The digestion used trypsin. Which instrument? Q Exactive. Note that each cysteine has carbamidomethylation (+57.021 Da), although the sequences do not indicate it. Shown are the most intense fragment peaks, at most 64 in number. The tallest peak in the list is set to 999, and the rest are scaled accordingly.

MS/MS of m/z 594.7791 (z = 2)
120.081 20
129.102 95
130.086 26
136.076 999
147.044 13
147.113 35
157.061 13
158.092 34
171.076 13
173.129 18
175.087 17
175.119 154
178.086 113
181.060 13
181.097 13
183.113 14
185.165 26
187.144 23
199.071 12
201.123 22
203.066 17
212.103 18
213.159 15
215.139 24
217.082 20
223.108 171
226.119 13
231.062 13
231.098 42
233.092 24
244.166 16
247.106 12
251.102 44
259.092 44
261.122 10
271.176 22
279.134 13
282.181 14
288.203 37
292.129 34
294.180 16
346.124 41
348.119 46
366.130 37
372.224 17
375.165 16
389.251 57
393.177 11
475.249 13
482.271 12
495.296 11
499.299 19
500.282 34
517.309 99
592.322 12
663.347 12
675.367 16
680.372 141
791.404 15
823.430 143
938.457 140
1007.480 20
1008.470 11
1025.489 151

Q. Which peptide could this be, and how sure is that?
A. YSDE(me)YQTLR - 0.90

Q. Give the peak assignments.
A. 136.08 -> imm Y, 158.09 -> y1-17, 175.12 -> y1, 187.14 -> internal TL-28, 203.07 -> internal SD, 215.14 -> internal TL, 223.11 -> a2, 231.10 -> internal DE(me)-28, 233.09 -> b2-18, 251.10 -> b2, 259.09 -> internal DE(me), 271.18 -> y2-17, 288.20 -> y2, 292.13 -> internal YQ, 346.12 -> internal SDE(me), 348.12 -> b3-18, 366.13 -> b3, 372.22 -> y3-17, 375.17 -> internal YQT-18, 389.25 -> y3, 393.18 -> internal YQT, 499.30 -> y4-18, 500.28 -> y4-17, 517.31 -> y4, 663.35 -> y5-17, 680.37 -> y5, 823.43 -> y6, 938.46 -> y7, 1007.48 -> y8-18, 1008.47 -> y8-17, 1025.49 -> y8